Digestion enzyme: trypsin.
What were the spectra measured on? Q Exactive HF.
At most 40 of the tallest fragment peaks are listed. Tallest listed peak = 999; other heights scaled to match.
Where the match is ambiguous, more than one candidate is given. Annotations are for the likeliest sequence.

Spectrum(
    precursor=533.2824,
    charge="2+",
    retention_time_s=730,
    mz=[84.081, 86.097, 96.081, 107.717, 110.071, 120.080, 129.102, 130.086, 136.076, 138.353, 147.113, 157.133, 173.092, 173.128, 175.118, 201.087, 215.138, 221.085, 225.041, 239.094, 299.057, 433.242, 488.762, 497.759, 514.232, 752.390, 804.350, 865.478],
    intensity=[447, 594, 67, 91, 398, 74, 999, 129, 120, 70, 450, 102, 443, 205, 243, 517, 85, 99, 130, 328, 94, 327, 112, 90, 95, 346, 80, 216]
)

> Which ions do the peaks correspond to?
84.081 is immonium K-NH3, 86.097 is immonium L/I, 129.102 is y1-H2O, 130.086 is y1-NH3, 136.076 is immonium Y, 147.113 is y1, 173.092 is a2, 201.087 is b2, 433.242 is y7 2+, 488.762 is y8-H2O 2+, 497.759 is y8 2+, 752.390 is y6, 865.478 is y7

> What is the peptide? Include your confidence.
AEIEKNYAK
P(correct): 0.98

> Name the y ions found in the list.
y1, y6, y7 and y8.

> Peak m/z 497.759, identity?
That peak, m/z 497.759, is y8 2+: the last 8 residues (EIEKNYAK), charge 2+.

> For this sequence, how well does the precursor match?
With a calculated m/z of 533.2824, the error comes to 0.0 ppm.